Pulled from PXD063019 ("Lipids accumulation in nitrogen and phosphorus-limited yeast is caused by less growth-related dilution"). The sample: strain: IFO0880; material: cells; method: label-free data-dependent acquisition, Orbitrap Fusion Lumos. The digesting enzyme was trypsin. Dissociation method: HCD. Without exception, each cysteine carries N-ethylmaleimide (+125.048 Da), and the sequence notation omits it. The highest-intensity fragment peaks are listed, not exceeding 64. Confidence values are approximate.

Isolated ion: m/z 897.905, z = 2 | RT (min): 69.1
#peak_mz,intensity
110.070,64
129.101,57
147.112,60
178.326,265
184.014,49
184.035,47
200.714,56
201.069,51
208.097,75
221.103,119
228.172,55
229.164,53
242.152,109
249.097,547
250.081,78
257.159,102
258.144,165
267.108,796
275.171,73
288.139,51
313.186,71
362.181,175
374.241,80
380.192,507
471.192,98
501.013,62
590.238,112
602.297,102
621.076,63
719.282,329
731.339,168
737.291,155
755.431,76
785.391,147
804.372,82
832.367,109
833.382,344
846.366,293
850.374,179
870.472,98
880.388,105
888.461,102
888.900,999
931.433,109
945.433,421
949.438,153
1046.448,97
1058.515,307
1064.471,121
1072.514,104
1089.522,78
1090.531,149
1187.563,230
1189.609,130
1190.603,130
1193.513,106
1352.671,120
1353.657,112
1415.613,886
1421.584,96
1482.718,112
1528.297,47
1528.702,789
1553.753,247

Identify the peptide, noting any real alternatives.
EHLCEIVDECVQK
Estimated confidence: 0.99

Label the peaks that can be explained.
  147.112 y1
  275.171 y2
  374.241 y3
  602.297 y4
  731.339 y5
  846.366 y6
  945.433 y7
  1058.515 y8
  1187.563 y9
  1415.613 y10
  1528.702 y11
  833.382 y12++
  267.108 b2
  380.192 b3
  737.291 b5
  850.374 b6
  949.438 b7
  1064.471 b8
  1193.513 b9
  1421.584 b10
  129.101 y1-H2O
  257.159 y2-H2O
  258.144 y2-NH3
  249.097 b2-H2O
  362.181 b3-H2O
  590.238 b4-H2O
  719.282 b5-H2O
  832.367 b6-H2O
  931.433 b7-H2O
  1046.448 b8-H2O
  888.900 precursor-H2O++
  471.192 int. LCE
  110.070 Imm-H